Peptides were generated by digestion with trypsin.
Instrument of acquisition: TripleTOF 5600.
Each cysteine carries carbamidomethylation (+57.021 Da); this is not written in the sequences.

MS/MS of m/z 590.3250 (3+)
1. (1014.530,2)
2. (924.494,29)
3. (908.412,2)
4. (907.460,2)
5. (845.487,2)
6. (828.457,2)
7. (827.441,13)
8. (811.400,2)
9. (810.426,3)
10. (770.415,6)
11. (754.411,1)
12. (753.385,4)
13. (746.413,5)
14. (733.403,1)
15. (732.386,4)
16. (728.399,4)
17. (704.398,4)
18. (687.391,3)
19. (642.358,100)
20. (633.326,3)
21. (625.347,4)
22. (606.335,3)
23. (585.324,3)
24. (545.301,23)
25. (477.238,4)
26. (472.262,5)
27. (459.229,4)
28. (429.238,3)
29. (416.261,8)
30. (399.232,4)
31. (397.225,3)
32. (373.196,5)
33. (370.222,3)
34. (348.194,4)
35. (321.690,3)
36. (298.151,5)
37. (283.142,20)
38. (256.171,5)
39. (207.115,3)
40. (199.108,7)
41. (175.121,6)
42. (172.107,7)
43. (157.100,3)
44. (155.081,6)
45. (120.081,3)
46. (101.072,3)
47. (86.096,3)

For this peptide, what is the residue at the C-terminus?
Residue: arginine (R).

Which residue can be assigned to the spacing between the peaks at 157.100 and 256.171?
Observed difference: 99.071. Matching residue: valine (V). Residue mass: 99.068.

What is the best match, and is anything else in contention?
VGVLESFLPGQPEAVAR
Match confidence: 99%

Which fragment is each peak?
Imm-L/I 86.096; Imm-Q 101.072; Imm-F 120.081; int(PG) 155.081; b2 157.100; y1 175.121; b3 256.171; int(PGQ) 283.142; int(SFL) 348.194; y4-NH3 399.232; y4 416.261; int(VLES) 429.238; int(LESF) 477.238; y5 545.301; b6 585.324; y6 642.358; a7 704.398; b7 732.386; y7-NH3 753.385; y7 770.415; y8-NH3 810.426; y8 827.441; b8 845.487; y9-NH3 907.460; y9 924.494

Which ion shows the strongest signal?
Assignment for m/z 642.358: y6, i.e. the last 6 residues (PEAVAR), charge 1+.

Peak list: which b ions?
b2, b3, b6, b7 and b8.

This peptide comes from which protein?
Glutathione synthetase (GSS, Q5EAC2), residues 314 to 330.